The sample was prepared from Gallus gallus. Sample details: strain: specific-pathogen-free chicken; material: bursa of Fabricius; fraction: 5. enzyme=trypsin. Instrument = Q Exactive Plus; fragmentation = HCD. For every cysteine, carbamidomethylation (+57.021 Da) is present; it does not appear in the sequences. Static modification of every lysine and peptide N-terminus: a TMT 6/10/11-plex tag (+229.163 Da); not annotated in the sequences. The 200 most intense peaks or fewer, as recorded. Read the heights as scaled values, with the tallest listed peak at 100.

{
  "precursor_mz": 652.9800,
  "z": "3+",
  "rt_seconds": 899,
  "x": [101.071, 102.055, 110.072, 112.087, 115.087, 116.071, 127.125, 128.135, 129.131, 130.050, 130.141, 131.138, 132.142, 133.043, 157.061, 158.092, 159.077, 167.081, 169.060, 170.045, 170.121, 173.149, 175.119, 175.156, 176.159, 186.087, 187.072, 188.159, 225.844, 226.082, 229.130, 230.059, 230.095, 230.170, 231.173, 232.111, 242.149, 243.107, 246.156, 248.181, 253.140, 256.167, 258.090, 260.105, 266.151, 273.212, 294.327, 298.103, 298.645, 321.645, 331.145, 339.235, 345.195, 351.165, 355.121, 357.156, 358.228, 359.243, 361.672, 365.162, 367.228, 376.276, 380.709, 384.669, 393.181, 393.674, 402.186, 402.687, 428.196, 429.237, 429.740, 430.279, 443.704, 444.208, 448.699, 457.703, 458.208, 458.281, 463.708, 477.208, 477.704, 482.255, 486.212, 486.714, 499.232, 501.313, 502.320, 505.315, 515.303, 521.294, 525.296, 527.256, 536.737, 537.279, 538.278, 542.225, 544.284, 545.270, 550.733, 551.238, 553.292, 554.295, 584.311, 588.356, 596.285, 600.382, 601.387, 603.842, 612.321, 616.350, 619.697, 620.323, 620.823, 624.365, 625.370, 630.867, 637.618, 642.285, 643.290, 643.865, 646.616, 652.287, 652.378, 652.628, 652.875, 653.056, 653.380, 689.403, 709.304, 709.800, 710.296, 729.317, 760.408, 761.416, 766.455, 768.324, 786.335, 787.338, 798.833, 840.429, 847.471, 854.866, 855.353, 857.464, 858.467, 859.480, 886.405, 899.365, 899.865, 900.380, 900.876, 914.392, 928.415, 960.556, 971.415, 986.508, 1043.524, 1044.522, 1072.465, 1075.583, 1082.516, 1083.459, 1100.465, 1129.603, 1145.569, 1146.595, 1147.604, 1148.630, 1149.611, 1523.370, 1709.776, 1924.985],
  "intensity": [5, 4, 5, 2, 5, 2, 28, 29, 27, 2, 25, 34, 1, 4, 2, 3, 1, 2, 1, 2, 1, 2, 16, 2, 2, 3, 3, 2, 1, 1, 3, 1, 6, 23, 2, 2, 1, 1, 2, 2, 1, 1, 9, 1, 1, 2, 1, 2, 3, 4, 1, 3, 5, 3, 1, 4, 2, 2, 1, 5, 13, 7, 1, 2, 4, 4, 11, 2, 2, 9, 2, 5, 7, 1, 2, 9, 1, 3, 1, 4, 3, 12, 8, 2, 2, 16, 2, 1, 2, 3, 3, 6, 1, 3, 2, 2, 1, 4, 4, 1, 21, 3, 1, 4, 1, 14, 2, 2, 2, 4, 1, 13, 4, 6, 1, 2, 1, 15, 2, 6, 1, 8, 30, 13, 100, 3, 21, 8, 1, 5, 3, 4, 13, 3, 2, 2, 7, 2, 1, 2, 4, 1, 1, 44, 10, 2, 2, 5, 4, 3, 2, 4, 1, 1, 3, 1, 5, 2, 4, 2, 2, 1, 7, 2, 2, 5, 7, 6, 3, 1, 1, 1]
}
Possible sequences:
1) HCN[Deamidated]SGQGEPCVAALAR 0.99
Modifications: deamidation on N3
Chemical formula: C76[13C]4H130N25[15N]O27S2
Theoretical neutral mass: 1955.9145 Da
Bond coverage: 15 of 15
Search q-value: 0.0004
Taxon: Gallus gallus
Order not fixed by the main ion series: none
Annotation: 101.071 = immonium Q; 102.055 = immonium E; 110.072 = immonium H; 112.087 = immonium R-NH3; 127.125 = reporter; 128.135 = reporter; 129.131 = reporter; 130.141 = reporter; 131.138 = reporter; 132.142 = reporter 13C; 133.043 = immonium C(cam); 158.092 = y1-NH3; 159.077 = GE-CO internal; 169.060 = GE-H2O internal; 175.119 = y1; 186.087 = GQ internal; 187.072 = GE internal; 229.130 = y2-NH3; 230.095 = PC-CO internal; 230.170 = whole tag; 231.173 = whole tag 13C; 232.111 = CV-CO internal; 242.149 = VAA internal; 243.107 = GQG internal; 246.156 = y2; 256.167 = AAL internal; 258.090 = PC internal; 260.105 = CV internal; 321.645 = b3 2+; 331.145 = CVA internal; 339.235 = a1; 357.156 = PCV internal; 359.243 = y3; 365.162 = b4 2+; 367.228 = b1; 380.709 = y7 2+; 384.669 = b5-H2O 2+; 393.674 = b5 2+; 428.196 = PCVA internal; 429.237 = y8 2+; 429.740 = y8 2+ 13C; 430.279 = y4; 448.699 = b6-H2O 2+; 457.703 = b6 2+; 458.208 = b6 2+ 13C; 477.208 = b7-H2O 2+; 477.704 = b7-NH3 2+; 486.212 = b7 2+; 486.714 = b7 2+ 13C; 499.232 = PCVAA internal; 501.313 = y5; 502.320 = y5 13C; 527.256 = b2; 542.225 = b8-NH3 2+; 550.733 = b8 2+; 551.238 = b8 2+ 13C; 600.382 = y6; 601.387 = y6 13C; 642.285 = b3; 643.290 = b3 13C; 729.317 = b4; 760.408 = y7; 761.416 = y7 13C; 768.324 = b5-H2O; 786.335 = b5; 787.338 = b5 13C; 840.429 = y8-NH3; 857.464 = y8; 858.467 = y8 13C; 886.405 = a6; 914.392 = b6; 971.415 = b7; 986.508 = y9; 1043.524 = y10; 1044.522 = y10 13C; 1072.465 = a8; 1100.465 = b8